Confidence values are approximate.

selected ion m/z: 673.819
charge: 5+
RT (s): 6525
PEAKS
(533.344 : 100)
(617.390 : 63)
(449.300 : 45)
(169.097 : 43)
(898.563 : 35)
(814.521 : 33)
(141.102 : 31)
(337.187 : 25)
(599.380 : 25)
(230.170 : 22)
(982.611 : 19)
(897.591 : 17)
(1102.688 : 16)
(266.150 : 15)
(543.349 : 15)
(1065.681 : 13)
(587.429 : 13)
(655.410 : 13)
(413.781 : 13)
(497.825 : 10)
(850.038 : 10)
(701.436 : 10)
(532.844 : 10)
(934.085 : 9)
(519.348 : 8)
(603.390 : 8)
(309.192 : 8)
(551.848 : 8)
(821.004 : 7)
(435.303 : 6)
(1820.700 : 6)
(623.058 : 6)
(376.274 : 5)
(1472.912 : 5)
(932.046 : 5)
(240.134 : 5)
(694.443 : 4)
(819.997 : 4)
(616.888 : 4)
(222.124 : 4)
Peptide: [TMT6plex]-K[TMT6plex]PAAAPAPAPAPAPAPAK[TMT6plex]PK[TMT6plex]EE[Methyl]K[TMT6plex], probability 0.75; alternatively [TMT6plex]-K[TMT6plex]PAAAPAPAPAPAPAPAK[TMT6plex]PK[TMT6plex]E[Methyl]EK[TMT6plex], probability 0.10
The fragments leave the site open.
Taxon: Mus musculus
Fragment assignments (best match):
141.102 internal PA-CO
169.097 internal PA
230.170 intact tag
240.134 internal PAA
266.150 internal PAP
337.187 internal APAP
376.274 y1
413.781 b4²⁺
449.300 b5²⁺
497.825 b6²⁺
533.344 b7²⁺
543.349 y8³⁺
551.848 y5²⁺
587.429 b1
599.380 y10³⁺
617.390 b9²⁺
623.058 y11³⁺
655.410 y12³⁺
694.443 internal PAPAK[TMT6plex]
701.436 b11²⁺
814.521 y8²⁺
850.038 y9²⁺
897.591 b5
898.563 y10²⁺
934.085 y11²⁺
982.611 y12²⁺
1065.681 b7
1102.688 y5

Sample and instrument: Taxon: Mus musculus. Sample details: strain: C57BL/6 background; material: tibialis anterior muscle; health: mixed: healthy and Duchenne muscular dystrophy models; time: 16 weeks of age; multiplexed genotypes: wild type, mdx, mdx52 (3 mice each). Protein digestion was performed with trypsin. Instrument: Q Exactive; fragmentation: HCD.